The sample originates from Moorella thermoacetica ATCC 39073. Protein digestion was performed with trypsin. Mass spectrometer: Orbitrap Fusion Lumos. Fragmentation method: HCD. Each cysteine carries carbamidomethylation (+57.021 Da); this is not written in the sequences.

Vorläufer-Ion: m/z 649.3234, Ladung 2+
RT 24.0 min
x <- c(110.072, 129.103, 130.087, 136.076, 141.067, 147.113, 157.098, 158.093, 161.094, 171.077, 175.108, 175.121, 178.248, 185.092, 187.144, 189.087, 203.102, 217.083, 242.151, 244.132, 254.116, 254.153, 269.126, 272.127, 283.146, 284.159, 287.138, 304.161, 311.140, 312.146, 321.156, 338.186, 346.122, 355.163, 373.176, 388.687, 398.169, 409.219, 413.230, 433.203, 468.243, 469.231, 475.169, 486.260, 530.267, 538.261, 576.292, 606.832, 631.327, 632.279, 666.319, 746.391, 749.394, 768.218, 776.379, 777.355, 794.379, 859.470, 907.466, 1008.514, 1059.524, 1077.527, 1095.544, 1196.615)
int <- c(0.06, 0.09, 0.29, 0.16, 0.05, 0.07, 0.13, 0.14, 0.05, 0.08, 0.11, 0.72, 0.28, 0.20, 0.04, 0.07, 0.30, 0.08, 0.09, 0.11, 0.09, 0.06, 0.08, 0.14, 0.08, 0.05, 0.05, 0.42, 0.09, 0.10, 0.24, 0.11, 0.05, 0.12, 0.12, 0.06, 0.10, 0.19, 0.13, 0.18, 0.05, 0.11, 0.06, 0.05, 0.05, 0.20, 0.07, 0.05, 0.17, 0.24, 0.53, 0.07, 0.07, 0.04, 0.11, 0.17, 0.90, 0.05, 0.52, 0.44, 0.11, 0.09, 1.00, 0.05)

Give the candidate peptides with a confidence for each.
TTSTLQQEAYR
How sure: 99%

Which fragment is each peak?
* 1095.544 = y9
* 794.379 = y6
* 175.121 = y1
* 666.319 = y5
* 907.466 = y7
* 1008.514 = y8
* 203.102 = b2
* 321.156 = y2-17
* 185.092 = b2-18
* 538.261 = y4
* 409.219 = y3
* 777.355 = y6-17
* 136.076 = imm Y
* 272.127 = b3-18
* 158.093 = y1-17
* 373.176 = b4-18
* 175.108 = a2
* 776.379 = y6-18
* 338.186 = y2
* 242.151 = int LQ
* 1077.527 = y9-18
* 171.077 = int TS-18
* 189.087 = int TS
* 388.687 = y6-18^2+
* 486.260 = b5-18
* 161.094 = int TS-28

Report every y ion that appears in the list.
y1, y2, y3, y4, y5, y6, y7, y8 and y9.

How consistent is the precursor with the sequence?
The calculated m/z comes out at 649.3228, for an error of +1.0 ppm.